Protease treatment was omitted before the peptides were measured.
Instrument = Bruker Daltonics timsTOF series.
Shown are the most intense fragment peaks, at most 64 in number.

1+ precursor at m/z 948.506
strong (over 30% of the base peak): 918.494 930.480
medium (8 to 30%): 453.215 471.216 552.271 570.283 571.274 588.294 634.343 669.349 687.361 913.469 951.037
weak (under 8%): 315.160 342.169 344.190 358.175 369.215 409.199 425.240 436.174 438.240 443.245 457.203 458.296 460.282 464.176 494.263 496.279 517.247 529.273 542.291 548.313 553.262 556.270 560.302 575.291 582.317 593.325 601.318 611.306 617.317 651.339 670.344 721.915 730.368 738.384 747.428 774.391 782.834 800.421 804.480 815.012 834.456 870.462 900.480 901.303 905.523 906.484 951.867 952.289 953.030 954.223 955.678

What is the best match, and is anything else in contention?
NSISSVVSR, near certain, 99%

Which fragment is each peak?
315.16 b3, 460.28 y4, 471.22 b5-H2O, 560.30 a6, 570.28 b6-H2O, 571.27 b6-NH3, 588.29 b6, 617.32 y6-NH3, 634.34 y6, 669.35 b7-H2O, 670.34 b7-NH3, 687.36 b7, 747.43 y7, 774.39 b8, 834.46 y8, 930.48 precursor-H2O

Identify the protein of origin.
Death-associated protein kinase 1 (DAPK1, P53355), residues 1422 to 1430.

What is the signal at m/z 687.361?
The peak at m/z 687.361 is b7: the first 7 residues (NSISSVV), charge 1+.